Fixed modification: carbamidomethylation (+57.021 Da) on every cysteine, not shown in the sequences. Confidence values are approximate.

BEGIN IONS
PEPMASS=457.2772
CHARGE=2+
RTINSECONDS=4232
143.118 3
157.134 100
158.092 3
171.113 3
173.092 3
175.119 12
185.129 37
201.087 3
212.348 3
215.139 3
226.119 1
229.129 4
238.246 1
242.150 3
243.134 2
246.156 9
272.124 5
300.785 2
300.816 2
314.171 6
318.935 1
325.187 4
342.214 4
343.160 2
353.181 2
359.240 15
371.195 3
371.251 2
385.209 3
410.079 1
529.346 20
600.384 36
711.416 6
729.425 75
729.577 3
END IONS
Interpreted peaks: y1 = 175.12, y2 = 246.16, y3 = 359.24, y5 = 529.35, y6 = 600.38, y7 = 729.43, b2 = 185.13, b3 = 314.17, b4 = 385.21, y1-NH3 = 158.09, y2-NH3 = 229.13, y3-NH3 = 342.21, y7-H2O = 711.42, a2 = 157.13, AV-CO internal = 143.12, AV internal = 171.11, EA-CO internal = 173.09, EA internal = 201.09, IE-CO internal = 215.14, AAV internal = 242.15, IE internal = 243.13, EAA internal = 272.12, EAAV internal = 371.20
Peptide candidates:
  AIEAAVLAR (confidence 99%)
Calculated monoisotopic mass: 912.5393 Da; Precursor error: +0.6 ppm; Matched intensity: 94%; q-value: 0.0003; Observed mass: 912.540 Da

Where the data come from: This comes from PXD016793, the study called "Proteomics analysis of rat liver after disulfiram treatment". The analysed material came from Rattus norvegicus. Digestion was done with trypsin. Mass spectrometer: Q Exactive. Fragmentation method: HCD.